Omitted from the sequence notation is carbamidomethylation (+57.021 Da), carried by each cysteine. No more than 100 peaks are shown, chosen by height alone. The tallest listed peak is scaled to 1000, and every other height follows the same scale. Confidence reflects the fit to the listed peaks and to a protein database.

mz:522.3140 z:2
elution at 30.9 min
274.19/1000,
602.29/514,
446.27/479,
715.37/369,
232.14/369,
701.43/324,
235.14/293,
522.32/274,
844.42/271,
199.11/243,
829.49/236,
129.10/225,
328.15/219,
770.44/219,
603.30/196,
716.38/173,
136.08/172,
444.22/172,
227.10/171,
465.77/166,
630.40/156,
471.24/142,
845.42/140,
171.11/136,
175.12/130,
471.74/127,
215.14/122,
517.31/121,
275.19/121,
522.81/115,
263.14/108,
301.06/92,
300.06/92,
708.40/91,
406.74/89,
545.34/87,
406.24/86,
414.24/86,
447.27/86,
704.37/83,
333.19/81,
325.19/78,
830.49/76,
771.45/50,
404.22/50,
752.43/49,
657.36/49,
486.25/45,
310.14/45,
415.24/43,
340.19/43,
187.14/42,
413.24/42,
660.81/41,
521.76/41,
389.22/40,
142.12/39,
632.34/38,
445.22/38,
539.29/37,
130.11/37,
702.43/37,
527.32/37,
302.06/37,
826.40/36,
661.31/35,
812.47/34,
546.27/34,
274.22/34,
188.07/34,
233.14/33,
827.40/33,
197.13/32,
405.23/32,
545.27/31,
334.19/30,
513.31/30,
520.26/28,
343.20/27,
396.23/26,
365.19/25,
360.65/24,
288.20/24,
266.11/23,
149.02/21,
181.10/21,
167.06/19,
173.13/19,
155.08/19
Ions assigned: 274.19 y2, 701.43 y6, 829.49 y7, 770.44 b7, 465.77 y8 2+, 630.40 y5, 175.12 y1, 215.14 b2, 517.31 y4, 275.19 y2 13C, 406.74 y7-NH3 2+, 406.24 y7-H2O 2+, 414.24 b4, 325.19 b3-H2O, 771.45 b7 13C, 752.43 b7-H2O, 415.24 b4 13C, 187.14 a2, 389.22 y3, 702.43 y6 13C, 527.32 b5, 812.47 y7-NH3, 197.13 b2-H2O, 513.31 prec-H2O 2+, 343.20 b3, 396.23 b4-H2O
Best match: LTQALKDVR - 0.99
PTMs: none
Monoisotopic mass: 1042.6135 Da
Matched intensity: 33%
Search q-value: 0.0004
Residues whose order the peaks leave open: none
Likely co-fragmented peptide: TPELGTPDGR, charge 2, m/z 521.76; its peaks: 199.11 b2, 232.14 y2, 328.15 b3, 444.22 y4, 545.27 y5, 602.29 y6, 715.37 y7, 844.42 y8

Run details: Digestion enzyme: trypsin. Which instrument and fragmentation? Q Exactive and HCD.